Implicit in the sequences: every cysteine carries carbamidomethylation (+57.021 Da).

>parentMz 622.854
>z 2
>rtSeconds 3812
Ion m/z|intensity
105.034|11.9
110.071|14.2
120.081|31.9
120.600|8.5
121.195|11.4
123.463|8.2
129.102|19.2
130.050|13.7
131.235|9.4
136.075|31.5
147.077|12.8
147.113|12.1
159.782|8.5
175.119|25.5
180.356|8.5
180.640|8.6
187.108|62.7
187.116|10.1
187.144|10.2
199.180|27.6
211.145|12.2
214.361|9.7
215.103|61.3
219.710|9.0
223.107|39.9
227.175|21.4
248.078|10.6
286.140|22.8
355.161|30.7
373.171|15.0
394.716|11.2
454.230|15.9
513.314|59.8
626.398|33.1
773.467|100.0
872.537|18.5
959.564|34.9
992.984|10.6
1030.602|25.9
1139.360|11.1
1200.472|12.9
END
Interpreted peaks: imm(F) = 120.08, y1+ = 175.12, a2+ = 187.11, LP internal = 211.15, b2+ = 215.10, b3+ = 286.14, b4-H2O+ = 355.16, b4+ = 373.17, b5-H2O+ = 454.23, y4+ = 513.31, y5+ = 626.40, y6+ = 773.47, y7+ = 872.54, y8+ = 959.56, y9+ = 1030.60
Suggested sequence: DVASVFLPLQR, near certain
Modified residues: none
Formula: C57H93N15O16
Theoretical neutral mass: 1243.6925 Da
Matched intensity: 60%
Protein's organism: Mycobacterium tuberculosis
Measured neutral mass: 1243.693 Da
Residues the ladder does not order: D1-V2, P8-Q10

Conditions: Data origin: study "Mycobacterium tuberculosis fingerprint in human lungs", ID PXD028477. Organisms in this study: Homo sapiens and Mycobacterium tuberculosis H37Rv. The enzyme used for digestion was trypsin. Note that the instrument was Q Exactive HF-X.